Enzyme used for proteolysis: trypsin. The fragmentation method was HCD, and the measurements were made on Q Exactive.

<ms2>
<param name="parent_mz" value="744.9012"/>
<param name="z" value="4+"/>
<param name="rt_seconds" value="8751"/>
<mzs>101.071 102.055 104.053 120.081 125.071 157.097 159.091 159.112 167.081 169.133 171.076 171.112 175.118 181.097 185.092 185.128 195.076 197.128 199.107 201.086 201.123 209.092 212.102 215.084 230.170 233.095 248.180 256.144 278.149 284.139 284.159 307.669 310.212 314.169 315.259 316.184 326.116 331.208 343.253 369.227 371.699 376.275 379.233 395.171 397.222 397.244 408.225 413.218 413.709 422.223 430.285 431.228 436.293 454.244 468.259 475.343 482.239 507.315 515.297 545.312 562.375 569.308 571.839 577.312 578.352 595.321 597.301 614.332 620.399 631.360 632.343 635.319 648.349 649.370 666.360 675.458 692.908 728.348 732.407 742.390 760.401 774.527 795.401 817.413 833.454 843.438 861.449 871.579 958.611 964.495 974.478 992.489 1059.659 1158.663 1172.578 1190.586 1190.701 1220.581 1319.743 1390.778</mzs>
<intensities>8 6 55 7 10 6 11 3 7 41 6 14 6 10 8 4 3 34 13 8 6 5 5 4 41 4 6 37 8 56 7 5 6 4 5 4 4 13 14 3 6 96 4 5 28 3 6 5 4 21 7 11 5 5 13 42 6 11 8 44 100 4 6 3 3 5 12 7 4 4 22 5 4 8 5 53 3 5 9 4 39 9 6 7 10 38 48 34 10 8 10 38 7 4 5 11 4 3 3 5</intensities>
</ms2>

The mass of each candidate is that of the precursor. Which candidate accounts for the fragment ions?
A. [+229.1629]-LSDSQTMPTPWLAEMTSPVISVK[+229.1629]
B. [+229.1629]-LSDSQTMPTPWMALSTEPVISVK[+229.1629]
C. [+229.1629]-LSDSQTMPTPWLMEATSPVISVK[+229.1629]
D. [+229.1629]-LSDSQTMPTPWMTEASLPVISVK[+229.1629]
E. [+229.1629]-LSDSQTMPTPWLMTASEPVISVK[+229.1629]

Choose A, [+229.1629]-LSDSQTMPTPWLAEMTSPVISVK[+229.1629].

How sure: firm
Explained peaks:
101.071 imm. Q
102.055 imm. E
104.053 imm. M
157.097 internal-SP-CO
159.091 imm. W
167.081 internal-SP-H2O
169.133 internal-PV-CO
171.112 internal-PT-CO
181.097 internal-PT-H2O
185.092 internal-SP
185.128 internal-LA
197.128 internal-PV
199.107 internal-PT
201.086 internal-AE
201.123 internal-IS
215.084 internal-TM-H2O
230.170 tag ion
233.095 internal-TM
256.144 internal-PW-CO
284.139 internal-PW
284.159 internal-SPV
310.212 internal-PVI
314.169 internal-LAE
315.259 a1
343.253 b1
376.275 y1
397.222 internal-PWL
397.244 internal-SPVI
430.285 b2
436.293 y6 2+
468.259 internal-PWLA
475.343 y2
482.239 internal-PTPW
545.312 b3
562.375 y3
595.321 internal-PTPWL
597.301 internal-PWLAE
614.332 b4-H2O
632.343 b4
666.360 internal-PTPWLA
675.458 y4
732.407 a5
742.390 b5-H2O
760.401 b5
774.527 y5
833.454 a6
843.438 b6-H2O
861.449 b6
871.579 y6
958.611 y7
964.495 a7
974.478 b7-H2O
992.489 b7
1059.659 y8
1172.578 b9-H2O
1190.586 b9
1190.701 y9
1319.743 y10
1390.778 y11